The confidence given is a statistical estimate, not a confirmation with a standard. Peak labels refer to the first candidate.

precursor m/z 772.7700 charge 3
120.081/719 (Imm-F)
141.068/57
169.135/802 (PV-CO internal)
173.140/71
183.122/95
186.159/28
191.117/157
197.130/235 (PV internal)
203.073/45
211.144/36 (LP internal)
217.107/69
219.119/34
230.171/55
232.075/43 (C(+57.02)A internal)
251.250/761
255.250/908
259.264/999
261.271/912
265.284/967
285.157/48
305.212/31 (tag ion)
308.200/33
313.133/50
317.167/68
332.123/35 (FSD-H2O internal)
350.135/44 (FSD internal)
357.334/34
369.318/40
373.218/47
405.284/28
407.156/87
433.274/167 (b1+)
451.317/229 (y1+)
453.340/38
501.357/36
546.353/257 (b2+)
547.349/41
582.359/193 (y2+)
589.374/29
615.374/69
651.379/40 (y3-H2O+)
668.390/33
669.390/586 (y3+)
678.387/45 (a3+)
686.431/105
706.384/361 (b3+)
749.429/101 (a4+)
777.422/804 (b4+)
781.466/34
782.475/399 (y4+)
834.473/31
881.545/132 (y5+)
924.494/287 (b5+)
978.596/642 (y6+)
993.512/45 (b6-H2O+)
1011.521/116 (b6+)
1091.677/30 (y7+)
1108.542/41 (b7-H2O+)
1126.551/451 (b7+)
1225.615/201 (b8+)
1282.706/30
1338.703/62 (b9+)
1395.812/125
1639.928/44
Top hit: (+304.21)-QIC(+57.02)AFSDVLPVLSMK(+304.21), 99%
Modified residues: a TMTpro tag on the N-terminus, carbamidomethylation on C3 and a TMTpro tag on K15
Theoretical neutral mass: 2315.2878 Da
Error: +0.1 ppm
Intensity explained: 53%
Bond coverage: 14 of 14
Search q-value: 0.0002
Protein's organism: Cricetulus griseus
Observed mass: 2315.288 Da
Order not shown by the fragments: none

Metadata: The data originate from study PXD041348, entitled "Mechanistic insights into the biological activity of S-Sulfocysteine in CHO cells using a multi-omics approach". This one is from Cricetulus griseus. Recorded for this sample: run type: fraction series; strain: CHO-K1 GS; material: cells; extract: tryptic peptides, high pH reversed-phase fraction; fraction: fraction 4. The digest was prepared with trypsin. What were the spectra measured on? timsTOF Pro.